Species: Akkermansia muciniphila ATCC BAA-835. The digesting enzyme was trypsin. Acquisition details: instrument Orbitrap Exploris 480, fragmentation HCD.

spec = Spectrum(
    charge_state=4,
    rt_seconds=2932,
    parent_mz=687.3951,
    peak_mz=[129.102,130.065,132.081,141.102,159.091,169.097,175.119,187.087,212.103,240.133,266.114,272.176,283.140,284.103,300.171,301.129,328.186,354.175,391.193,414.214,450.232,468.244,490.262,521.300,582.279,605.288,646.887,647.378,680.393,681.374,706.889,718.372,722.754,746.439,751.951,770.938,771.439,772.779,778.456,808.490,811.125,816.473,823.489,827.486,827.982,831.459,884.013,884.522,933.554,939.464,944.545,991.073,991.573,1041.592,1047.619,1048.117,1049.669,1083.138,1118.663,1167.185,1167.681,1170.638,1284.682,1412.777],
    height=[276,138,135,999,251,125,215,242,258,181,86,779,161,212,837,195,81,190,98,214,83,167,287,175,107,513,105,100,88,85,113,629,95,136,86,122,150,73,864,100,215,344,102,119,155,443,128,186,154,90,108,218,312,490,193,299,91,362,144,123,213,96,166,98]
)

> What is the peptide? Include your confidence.
1) LWNPAALDVLLKKNEPLLLDVTDR (prob. 0.99)

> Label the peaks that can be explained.
- y1, 175.119
- y3, 391.193
- y4, 490.262
- y5, 605.288
- y6, 718.372
- y7, 831.459
- y8, 944.545
- y9, 1041.592
- y9 2+, 521.300
- y10, 1170.638
- y11, 1284.682
- y12, 1412.777
- y12 2+, 706.889
- y13 2+, 770.938
- y14 2+, 827.486
- y15 2+, 884.013
- y16 2+, 933.554
- y17 2+, 991.073
- y18 2+, 1047.619
- y19 2+, 1083.138
- y20 2+, 1118.663
- y21 2+, 1167.185
- y21 3+, 778.456
- y22 3+, 816.473
- b2, 300.171
- b3, 414.214
- a2, 272.176
- internal PA-CO, 141.102
- internal PA, 169.097
- internal NP, 212.103
- internal PAA, 240.133
- internal NPA, 283.140
- internal WN, 301.129
- internal LDV, 328.186
- internal NPAA, 354.175
- internal PAALD, 468.244
- W immonium, 159.091
- y13 2+ iso1, 771.439
- y14 2+ iso1, 827.982
- y15 2+ iso1, 884.522
- y17 2+ iso1, 991.573
- y18 2+ iso1, 1048.117
- y21 2+ iso1, 1167.681

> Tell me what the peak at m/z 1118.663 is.
m/z 1118.663 is due to y20 2+, that is, the last 20 residues (AALDVLLKKNEPLLLDVTDR), charge 2+.

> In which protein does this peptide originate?
Zinc metalloprotease (Amuc_1558, B2ULJ2), residues 264 to 287.

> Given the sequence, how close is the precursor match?
From the calculated m/z, 687.3930, an error of +3.1 ppm follows.

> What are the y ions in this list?
y1, y3, y4, y5, y6, y7, y8, y9, y10, y11, y12, y13, y14, y15, y16, y17, y18, y19, y20, y21 and y22.